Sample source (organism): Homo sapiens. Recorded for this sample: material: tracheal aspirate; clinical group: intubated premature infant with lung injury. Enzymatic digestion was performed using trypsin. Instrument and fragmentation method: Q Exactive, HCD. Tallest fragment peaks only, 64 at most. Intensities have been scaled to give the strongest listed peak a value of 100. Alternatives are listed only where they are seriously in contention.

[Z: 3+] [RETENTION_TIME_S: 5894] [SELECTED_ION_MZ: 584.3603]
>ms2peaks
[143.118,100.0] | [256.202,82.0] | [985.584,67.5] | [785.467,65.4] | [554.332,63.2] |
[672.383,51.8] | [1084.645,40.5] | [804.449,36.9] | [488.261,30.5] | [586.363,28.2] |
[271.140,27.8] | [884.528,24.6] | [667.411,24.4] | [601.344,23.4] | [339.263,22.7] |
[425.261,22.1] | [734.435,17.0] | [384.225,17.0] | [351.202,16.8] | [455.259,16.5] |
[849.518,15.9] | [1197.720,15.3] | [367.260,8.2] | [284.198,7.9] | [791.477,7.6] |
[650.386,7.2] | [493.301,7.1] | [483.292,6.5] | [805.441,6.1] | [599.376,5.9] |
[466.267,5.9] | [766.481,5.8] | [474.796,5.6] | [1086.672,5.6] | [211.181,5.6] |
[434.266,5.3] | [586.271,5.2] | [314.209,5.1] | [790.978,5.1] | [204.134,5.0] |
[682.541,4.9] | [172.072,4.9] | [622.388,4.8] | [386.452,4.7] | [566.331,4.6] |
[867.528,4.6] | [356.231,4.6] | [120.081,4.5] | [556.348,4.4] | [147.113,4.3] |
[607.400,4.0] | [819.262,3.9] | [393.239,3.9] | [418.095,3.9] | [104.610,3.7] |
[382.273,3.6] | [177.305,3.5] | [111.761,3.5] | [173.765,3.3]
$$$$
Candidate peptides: {"(+57.02)-LLGNVLVTVLAIHFGK": 0.85}
Molecular formula: C83H139N21O20
Calculated monoisotopic mass: 1750.0505 Da
Precursor neutral mass: 1750.059 Da
Interpreted peaks:
147.11  y1
204.13  y2
351.20  y3
488.26  y4
601.34  y5
672.38  y6
785.47  y7
393.24  y7++
884.53  y8
985.58  y9
493.30  y9++
1084.65  y10
1197.72  y11
599.38  y11++
734.44  y14++
790.98  y15++
284.20  b2
455.26  b4
554.33  b5
667.41  b6
766.48  b7
867.53  b8
650.39  b6-NH3
849.52  b8-H2O
143.12  a1
256.20  a2
172.07  internal-GN
271.14  internal-GNV
314.21  internal-LVT
384.23  internal-LGNV
120.08  imm F
791.48  y15++ iso1